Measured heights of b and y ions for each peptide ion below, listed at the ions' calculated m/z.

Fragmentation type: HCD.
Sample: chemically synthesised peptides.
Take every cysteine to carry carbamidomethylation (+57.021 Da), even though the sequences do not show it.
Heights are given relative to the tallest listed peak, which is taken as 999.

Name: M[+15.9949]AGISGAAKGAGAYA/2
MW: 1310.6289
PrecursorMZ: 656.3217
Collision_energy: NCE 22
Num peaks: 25
219.080 330 b2
253.118 500 y2
276.101 210 b3
324.155 40 y3
381.177 50 y4
389.185 500 b4
476.217 230 b5
494.748 70 b12++
509.235 50 y6
530.266 320 b13++
533.239 30 b6
604.276 100 b7
611.798 939 b14++
637.330 90 y7
675.313 90 b8
708.367 130 y8
779.405 60 y9
803.408 60 b9
836.426 370 y10
923.458 999 y11
931.467 120 b11
988.488 50 b12
1036.542 100 y12
1059.525 370 b13
1093.564 260 y13

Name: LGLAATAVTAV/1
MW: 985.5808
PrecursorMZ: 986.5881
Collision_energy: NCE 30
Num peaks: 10
171.113 147 b2
284.197 262 b3
290.171 164 y3
355.234 508 b4
426.271 393 b5
527.319 606 b6
598.356 999 b7
697.424 442 b8
798.472 262 b9
869.509 131 b10

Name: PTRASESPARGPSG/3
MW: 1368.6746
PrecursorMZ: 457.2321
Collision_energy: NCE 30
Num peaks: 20
163.071 10 y2
257.143 70 b5++
317.146 20 y4
321.172 729 y7++
321.664 460 b6++
355.209 20 b3
364.688 100 y8++
365.180 420 b7++
473.247 100 y5
513.278 90 b5
527.275 60 b10++
544.284 320 y6
555.786 270 b11++
586.294 50 y12++
636.818 400 y13++
641.337 999 y7
642.321 609 b6
647.829 100 b13++
728.369 190 y8
729.353 330 b7

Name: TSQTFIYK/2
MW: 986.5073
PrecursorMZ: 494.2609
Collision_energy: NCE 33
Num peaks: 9
147.113 829 y1
189.087 370 b2
310.176 999 y2
317.146 100 b3
423.260 340 y3
570.329 340 y4
671.376 709 y5
799.435 470 y6
886.467 350 y7

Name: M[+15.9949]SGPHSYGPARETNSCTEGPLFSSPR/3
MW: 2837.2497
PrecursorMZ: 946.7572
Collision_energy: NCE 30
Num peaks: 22
235.075 91 b2
446.236 91 y4
526.208 272 b5
593.304 91 y5
613.240 182 b6
776.303 91 b7
803.441 182 y7
833.325 91 b8
860.462 545 y8
919.429 545 y16++
989.505 182 y9
989.905 182 b18++
1003.473 363 y18++
1018.415 91 b19++
1031.984 726 y19++
1090.553 182 y10
1113.516 545 y20++
1157.032 908 y21++
1157.516 999 b11
1225.561 182 y22++
1274.088 182 y23++
1302.598 91 y24++

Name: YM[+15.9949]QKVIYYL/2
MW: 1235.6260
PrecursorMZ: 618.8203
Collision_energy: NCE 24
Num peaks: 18
132.102 140 y1
295.165 659 y2
311.106 110 b2
390.210 20 b6++
439.165 40 b3
458.229 160 y3
471.741 280 b7++
537.289 20 y8++
553.273 410 b8++
567.260 30 b4
571.313 20 y4
666.328 90 b5
779.412 400 b6
798.476 40 y6
926.535 170 y7
942.475 999 b7
1073.570 20 y8
1105.539 230 b8

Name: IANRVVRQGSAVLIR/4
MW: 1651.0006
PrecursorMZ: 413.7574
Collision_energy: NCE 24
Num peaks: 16
175.119 30 y1
185.128 10 b2
201.147 30 y3++
250.681 20 y4++
288.203 130 y2
361.212 30 b10+++
401.287 320 y3
489.967 180 y13+++
497.799 10 b9++
500.355 50 y4
513.646 999 y14+++
541.315 90 b10++
571.393 10 y5
576.833 500 b11++
626.368 160 b12++
682.910 10 b13++

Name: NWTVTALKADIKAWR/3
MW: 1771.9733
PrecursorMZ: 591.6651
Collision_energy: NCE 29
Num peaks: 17
175.119 222 y1
301.130 259 b2
337.211 148 y5++
402.177 74 b3
432.235 111 y3
494.290 74 y8++
550.832 74 y9++
560.330 74 y4
586.351 185 y10++
636.875 777 y11++
673.414 74 y5
686.409 407 y12++
736.933 999 y13++
788.441 74 y6
829.972 148 y14++
859.478 148 y7
987.573 74 y8

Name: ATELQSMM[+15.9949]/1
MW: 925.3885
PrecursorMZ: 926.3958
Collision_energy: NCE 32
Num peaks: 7
166.053 226 y1
173.092 210 b2
297.094 580 y2
302.135 999 b3
384.126 628 y3
415.219 532 b4
543.277 177 b5

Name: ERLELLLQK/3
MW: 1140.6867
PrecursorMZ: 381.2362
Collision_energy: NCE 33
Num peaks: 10
147.113 220 y1
275.171 200 y2
286.151 160 b2
372.237 20 y6++
388.255 400 y3
399.235 140 b3
501.340 180 y4
528.278 999 b4
641.362 370 b5
754.446 40 b6

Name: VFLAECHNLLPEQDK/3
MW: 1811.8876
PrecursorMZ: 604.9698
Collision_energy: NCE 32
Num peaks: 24
147.113 120 y1
247.144 400 b2
262.140 100 y2
308.650 40 y5++
360.228 40 b3
365.193 20 y6++
390.198 110 y3
486.224 30 b8++
519.241 60 y4
547.285 80 y9++
616.294 999 y5
627.301 130 y10++
691.822 70 y11++
727.341 350 y12++
729.378 180 y6
783.883 519 y13++
842.462 60 y7
857.417 170 y14++
956.505 110 y8
971.440 50 b8
1084.524 50 b9
1093.564 70 y9
1253.594 20 y10
1382.637 20 y11